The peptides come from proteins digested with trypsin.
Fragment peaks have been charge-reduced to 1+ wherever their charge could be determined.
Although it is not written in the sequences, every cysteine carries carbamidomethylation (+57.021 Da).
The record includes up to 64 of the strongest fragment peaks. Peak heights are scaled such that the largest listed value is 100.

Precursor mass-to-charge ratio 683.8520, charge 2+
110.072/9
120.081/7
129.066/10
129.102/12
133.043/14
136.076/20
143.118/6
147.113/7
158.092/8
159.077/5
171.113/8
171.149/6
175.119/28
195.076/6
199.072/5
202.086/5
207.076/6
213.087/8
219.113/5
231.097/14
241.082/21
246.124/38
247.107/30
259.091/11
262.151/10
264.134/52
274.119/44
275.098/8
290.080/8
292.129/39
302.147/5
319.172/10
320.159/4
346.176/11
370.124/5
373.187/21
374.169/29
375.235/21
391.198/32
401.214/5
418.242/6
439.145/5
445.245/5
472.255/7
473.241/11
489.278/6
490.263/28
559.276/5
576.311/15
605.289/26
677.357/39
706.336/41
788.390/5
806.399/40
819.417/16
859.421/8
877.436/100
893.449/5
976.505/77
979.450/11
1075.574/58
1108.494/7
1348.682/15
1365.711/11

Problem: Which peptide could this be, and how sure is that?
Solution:
1) QYVVAETSAVGSR 99%

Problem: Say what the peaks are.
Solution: 175.12 (y1); 262.15 (y2); 319.17 (y3); 418.24 (y4); 489.28 (y5); 576.31 (y6); 677.36 (y7); 806.40 (y8); 877.44 (y9); 976.51 (y10); 1075.57 (y11); 292.13 (b2); 391.20 (b3); 490.26 (b4); 158.09 (y1-NH3); 302.15 (y3-NH3); 401.21 (y4-NH3); 788.39 (y8-H2O); 859.42 (y9-H2O); 274.12 (b2-H2O); 373.19 (b3-H2O); 374.17 (b3-NH3); 472.26 (b4-H2O); 473.24 (b4-NH3); 264.13 (a2); 143.12 (int VA-CO); 159.08 (int SA); 171.11 (int VA); 213.09 (int ET-H2O); 231.10 (int ET); 136.08 (Y immonium)

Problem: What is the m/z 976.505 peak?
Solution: The ion y10 gives the peak at m/z 976.505; it corresponds to the last 10 residues (VAETSAVGSR), charge 1+.

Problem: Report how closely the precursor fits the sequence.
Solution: Computed m/z 683.8517, giving +0.4 ppm error.